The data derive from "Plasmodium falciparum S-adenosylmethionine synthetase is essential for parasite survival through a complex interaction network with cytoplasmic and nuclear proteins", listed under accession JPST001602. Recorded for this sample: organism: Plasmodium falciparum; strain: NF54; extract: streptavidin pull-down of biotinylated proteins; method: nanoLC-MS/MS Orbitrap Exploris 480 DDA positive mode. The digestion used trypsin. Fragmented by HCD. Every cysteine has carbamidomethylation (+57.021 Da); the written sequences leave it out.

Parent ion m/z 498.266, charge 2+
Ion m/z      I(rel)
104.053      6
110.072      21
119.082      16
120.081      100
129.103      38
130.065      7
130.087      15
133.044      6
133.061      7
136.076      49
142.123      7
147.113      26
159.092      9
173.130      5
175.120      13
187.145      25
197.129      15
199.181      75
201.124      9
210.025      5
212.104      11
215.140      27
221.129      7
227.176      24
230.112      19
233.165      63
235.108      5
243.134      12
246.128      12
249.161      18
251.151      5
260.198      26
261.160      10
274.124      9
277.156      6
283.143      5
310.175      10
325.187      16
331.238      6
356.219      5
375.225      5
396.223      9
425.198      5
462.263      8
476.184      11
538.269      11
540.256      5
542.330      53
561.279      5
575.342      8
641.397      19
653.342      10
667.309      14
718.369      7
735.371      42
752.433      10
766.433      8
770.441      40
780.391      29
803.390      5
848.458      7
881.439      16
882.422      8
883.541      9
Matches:
* FICISDLK: 99%
Molecular formula: C45H74N10O13S
Matched intensity: 33%
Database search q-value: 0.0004
Precursor neutral mass: 994.517 Da
Residues whose order the peaks leave open: I4-S5
Interpreted peaks: imm F (120.08); y1-H2O (129.10); y1-NH3 (130.09); imm C(cam) (133.04); y1 (147.11); a2 (233.17); y2 (260.20); b2 (261.16); y3 (375.23); int(CISD) (476.18); y5 (575.34); y6 (735.37); y7 (848.46)